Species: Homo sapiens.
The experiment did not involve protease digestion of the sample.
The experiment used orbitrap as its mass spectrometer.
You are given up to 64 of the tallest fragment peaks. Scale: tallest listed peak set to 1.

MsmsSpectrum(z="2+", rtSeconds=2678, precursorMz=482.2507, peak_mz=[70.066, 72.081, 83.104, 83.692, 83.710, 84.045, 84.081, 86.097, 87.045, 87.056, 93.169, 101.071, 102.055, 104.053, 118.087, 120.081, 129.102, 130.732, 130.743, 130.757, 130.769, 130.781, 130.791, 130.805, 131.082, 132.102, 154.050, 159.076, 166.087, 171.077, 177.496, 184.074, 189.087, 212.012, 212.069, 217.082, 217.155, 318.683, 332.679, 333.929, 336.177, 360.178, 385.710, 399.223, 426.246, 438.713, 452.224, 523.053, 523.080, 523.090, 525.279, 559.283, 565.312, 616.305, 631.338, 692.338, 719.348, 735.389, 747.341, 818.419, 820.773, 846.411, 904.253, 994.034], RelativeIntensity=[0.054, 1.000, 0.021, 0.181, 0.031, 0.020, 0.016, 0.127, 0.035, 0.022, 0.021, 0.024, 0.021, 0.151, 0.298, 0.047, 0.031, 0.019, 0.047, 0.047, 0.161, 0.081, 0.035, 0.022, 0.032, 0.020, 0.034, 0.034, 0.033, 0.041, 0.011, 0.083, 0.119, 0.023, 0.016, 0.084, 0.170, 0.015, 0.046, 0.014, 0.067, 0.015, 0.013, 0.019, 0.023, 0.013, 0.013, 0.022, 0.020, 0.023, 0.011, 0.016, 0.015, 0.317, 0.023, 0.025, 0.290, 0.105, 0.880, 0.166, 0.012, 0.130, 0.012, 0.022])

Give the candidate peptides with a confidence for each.
TRATEGMVV, very strong

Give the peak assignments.
- 72.08: imm(V)
- 84.05: imm(E-H2O)
- 102.06: imm(E)
- 104.05: imm(M)
- 118.09: y1
- 217.16: y2
- 559.28: b5
- 616.31: b6
- 719.35: a7
- 747.34: b7
- 818.42: a8
- 846.41: b8

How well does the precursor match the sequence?
The error is +1.4 ppm, given a calculated m/z of 482.2500.